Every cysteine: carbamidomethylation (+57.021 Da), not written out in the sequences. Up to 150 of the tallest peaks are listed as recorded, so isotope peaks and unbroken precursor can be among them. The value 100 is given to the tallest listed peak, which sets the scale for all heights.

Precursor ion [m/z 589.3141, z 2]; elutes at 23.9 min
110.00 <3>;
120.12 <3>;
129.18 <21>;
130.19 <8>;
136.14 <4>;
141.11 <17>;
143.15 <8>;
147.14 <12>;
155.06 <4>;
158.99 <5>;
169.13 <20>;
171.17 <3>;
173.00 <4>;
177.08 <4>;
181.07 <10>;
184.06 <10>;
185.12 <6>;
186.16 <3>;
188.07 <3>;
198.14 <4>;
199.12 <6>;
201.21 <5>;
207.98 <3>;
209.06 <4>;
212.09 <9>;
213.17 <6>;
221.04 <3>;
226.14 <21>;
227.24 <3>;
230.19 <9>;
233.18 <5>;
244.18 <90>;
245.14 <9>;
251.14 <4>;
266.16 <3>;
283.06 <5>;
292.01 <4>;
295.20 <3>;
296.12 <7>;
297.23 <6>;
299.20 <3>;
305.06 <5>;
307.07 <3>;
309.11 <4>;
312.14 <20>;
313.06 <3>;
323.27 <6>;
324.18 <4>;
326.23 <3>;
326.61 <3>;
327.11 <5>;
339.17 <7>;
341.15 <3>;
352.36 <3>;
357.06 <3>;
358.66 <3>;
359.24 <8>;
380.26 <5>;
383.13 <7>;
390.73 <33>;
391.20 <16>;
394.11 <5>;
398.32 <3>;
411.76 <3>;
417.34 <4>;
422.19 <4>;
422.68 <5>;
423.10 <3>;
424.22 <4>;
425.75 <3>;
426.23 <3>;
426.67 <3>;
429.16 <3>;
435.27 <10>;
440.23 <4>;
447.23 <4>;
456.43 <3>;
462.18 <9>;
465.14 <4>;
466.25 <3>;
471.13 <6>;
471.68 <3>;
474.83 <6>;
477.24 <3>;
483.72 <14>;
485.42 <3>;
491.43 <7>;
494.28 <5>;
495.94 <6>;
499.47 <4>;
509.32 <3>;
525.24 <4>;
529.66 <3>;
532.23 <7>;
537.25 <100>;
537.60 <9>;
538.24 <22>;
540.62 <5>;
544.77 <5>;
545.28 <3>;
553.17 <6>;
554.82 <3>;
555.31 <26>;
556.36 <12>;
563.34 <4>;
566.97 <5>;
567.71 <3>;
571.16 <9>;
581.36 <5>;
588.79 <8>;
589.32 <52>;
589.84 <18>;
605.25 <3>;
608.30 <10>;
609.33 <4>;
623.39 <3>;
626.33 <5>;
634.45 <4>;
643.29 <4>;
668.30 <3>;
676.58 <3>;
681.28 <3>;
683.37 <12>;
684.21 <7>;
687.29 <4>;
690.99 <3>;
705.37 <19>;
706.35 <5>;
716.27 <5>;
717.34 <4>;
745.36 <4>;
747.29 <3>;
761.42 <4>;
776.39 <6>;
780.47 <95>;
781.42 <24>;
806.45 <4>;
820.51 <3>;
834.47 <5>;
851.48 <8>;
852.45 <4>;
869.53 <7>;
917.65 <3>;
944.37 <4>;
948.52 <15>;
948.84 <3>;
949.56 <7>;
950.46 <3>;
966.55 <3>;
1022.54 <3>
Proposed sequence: GATPAPGAPVDPK (confident, 99%)
Mods: none
Chemical formula: C52H84N14O17
Monoisotopic mass: 1176.6139 Da
Precursor error: -0.2 ppm
Share of listed intensity explained: 43%
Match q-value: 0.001
Precursor neutral mass: 1176.614 Da
Stretches of unproven order: G1-T3, P9-V10
Ions assigned: y5-H2O+ 537.25, y8+ 780.47, y2+ 244.18, y8++ 390.73, y5+ 555.31, y8+ M+1 781.42, y2-H2O+ 226.14, b2+ or y1-H2O+ 129.18, y10+ 948.52, y1+ 147.14, y7+ 683.37, y5+ M+1 556.36, y6-H2O+ 608.30, b3+ 230.19, b3-H2O+ 212.09, y3+ 359.24, y9+ 851.48, b5-H2O+ 380.26, b4+ 327.11, y9-NH3+ 834.47, y6+ 626.33, y9+ M+1 852.45, y4-H2O+ 440.23, b6-H2O+ 477.24, b8+ 623.39, y3-H2O+ 341.15, a4+ 299.20

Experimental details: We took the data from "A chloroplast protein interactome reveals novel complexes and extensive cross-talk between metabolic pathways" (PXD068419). Material from Chlamydomonas reinhardtii was analysed. Recorded for this sample: material: cells; genotype: expressing Venus-3xFLAG-tagged chloroplast protein; treatment: anti-FLAG affinity purification; medium: TP medium, air bubbling, 150 umol photons m-2 s-1 light; extract: FLAG pull-down eluate, in-gel tryptic digest. The peptides result from digestion with trypsin. Mass spectrometer used: Orbitrap Fusion Lumos. Fragments were measured at unit resolution, so match them within 0.5 m/z.